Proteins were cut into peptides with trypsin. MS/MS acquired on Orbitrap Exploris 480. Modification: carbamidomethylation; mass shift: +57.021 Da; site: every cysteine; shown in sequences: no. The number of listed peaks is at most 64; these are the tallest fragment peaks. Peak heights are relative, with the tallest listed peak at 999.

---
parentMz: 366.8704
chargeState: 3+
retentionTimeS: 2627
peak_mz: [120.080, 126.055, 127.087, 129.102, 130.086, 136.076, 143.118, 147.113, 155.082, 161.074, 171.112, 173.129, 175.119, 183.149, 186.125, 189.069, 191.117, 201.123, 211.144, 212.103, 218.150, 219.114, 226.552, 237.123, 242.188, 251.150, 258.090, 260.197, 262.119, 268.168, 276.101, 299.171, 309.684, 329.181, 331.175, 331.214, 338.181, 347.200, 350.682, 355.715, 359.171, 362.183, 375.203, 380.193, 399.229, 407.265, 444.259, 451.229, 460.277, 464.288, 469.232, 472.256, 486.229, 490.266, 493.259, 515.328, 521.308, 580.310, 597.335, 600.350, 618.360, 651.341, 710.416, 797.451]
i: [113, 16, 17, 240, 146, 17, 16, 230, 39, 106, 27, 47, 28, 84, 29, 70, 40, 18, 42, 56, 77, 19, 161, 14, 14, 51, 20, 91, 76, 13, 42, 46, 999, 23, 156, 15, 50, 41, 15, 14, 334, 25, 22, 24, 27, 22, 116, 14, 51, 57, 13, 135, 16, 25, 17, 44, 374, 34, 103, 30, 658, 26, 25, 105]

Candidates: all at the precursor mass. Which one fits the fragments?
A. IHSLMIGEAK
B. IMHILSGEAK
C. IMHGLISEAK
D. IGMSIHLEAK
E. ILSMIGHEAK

Option D. Tally of matched b and y ions: 5 for A, 3 for B, 3 for C, 11 for D and 3 for E.

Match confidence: 99%
Ions assigned: y1-H2O (129.102) | y1 (147.113) | y1-NH3 (130.086) | y7 (797.451) | y5 (597.335) | y2 (218.150) | y4 (460.277) | y5 2+ (299.171) | y6-NH3 2+ (347.200) | y5-NH3 (580.310) | y7 2+ (399.229) | b2 (171.112) | y6 (710.416) | y3-H2O (329.181) | y2-NH3 (201.123) | y9 2+ (493.259) | a2 (143.118) | y6 2+ (355.715)
Likely co-fragmented peptide: IPGGFIK (2+), giving b2 (211.144) | y2 (260.197) | b3 (268.168) | y3 (407.265) | y4 (464.288) | b5 (472.256) | y5 (521.308) | y6 (618.360)